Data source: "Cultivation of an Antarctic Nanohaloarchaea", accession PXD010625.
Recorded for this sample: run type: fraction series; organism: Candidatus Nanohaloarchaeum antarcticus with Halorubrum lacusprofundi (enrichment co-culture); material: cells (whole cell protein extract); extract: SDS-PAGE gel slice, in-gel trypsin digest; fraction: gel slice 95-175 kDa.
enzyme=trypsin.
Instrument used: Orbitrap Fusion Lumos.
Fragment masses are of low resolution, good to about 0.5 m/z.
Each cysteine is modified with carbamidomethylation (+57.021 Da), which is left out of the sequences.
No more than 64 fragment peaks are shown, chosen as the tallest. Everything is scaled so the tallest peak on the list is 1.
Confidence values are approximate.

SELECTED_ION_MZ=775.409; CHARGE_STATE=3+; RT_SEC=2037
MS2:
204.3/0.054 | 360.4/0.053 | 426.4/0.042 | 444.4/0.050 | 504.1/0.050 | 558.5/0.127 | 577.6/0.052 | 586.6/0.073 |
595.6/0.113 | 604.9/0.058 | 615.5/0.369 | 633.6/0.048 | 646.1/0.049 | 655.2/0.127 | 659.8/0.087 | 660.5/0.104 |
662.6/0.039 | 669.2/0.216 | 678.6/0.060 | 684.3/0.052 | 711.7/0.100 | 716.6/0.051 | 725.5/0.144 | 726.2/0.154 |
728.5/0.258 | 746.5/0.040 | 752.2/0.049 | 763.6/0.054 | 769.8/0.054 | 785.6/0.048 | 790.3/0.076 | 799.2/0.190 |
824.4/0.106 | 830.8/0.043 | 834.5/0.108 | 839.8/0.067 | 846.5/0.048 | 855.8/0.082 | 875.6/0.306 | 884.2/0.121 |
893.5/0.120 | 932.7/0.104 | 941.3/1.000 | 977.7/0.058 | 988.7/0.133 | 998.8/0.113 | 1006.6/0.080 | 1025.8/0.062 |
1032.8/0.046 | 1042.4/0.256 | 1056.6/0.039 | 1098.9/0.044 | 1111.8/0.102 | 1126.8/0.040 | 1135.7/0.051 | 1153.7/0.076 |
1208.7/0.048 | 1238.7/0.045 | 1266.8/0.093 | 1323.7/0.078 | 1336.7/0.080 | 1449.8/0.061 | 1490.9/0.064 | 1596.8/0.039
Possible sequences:
1. AGLSDPHRPNGSFLFLGPTGVGK [99%]
Calculated mass: 2323.2073 Da
Matched intensity: 65%
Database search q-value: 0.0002
Precursor neutral mass: 2323.205 Da
Order taken from the database: A1-G2, P6-H7, P9-S12, G20-V21, G22-K23
Identified fragments: 941.3 -> y18^2, 615.5 -> y7, 875.6 -> y9, 728.5 -> y8, 1042.4 -> y20^2, 669.2 -> b13^2, 799.2 -> b15^2, 725.5 -> b14^2, 988.7 -> y10, 558.5 -> y6, 884.2 -> b17^2, 998.8 -> y19^2, 595.6 -> b12^2, 834.5 -> b8, 824.4 -> y16^2, 932.7 -> b18^2, 855.8 -> b16^2, 1336.7 -> b13, 586.6 -> b12-18^2, 1490.9 -> y15, 1449.8 -> b14, 678.6 -> b7, 204.3 -> y2, 360.4 -> y4, 1135.7 -> y11, 716.6 -> b14-18^2, 846.5 -> b16-18^2, 1098.9 -> y21^2, 1596.8 -> b15